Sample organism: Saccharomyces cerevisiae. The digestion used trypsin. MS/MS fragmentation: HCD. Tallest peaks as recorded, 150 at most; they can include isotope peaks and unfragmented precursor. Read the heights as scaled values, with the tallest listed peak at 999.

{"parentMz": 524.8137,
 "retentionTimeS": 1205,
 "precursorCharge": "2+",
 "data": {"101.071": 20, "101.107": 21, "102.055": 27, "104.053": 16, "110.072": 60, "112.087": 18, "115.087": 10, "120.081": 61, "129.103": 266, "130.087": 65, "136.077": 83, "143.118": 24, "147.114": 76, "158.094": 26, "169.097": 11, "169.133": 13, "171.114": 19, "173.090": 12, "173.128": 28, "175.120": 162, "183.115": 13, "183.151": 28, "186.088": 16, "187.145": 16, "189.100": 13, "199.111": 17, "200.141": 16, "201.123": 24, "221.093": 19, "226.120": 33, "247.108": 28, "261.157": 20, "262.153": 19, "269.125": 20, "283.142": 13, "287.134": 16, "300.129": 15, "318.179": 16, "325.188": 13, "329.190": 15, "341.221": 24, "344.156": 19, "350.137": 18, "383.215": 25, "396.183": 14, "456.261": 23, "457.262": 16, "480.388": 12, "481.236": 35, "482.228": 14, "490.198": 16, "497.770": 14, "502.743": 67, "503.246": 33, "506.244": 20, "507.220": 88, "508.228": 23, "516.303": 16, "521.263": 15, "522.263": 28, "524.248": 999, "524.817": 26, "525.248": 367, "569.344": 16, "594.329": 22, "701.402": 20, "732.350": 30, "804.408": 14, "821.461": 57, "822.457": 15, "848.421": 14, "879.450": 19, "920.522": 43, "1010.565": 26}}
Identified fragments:
y1 147.11
y2 261.16
y3 318.18
y5 594.33
y7 821.46
y8 920.52
y1-H2O 129.10
y1-NH3 130.09
b3-NH3 325.19
a1 101.11
precursor-NH3(2+) 516.30
precursor(2+) 524.82
internal NLL 341.22
imm(Y) 136.08
y7+i 822.46
Rank 1: KVNLLYGNK
Match confidence: high, 99%
Modified residues: none
Elemental formula: C48H81N13O13
Theoretical neutral mass: 1047.6077 Da
Matched intensity: 21%
Backbone bonds with an ion: 6 of 8
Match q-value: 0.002
Source protein: NADH-cytochrome b5 reductase 2 (MCR1, P36060)
Position in protein: 190-198
Organism: Saccharomyces cerevisiae
Peptide ends: one end was not made by the enzyme
Residues whose order the peaks leave open: N3-L4, L5-Y6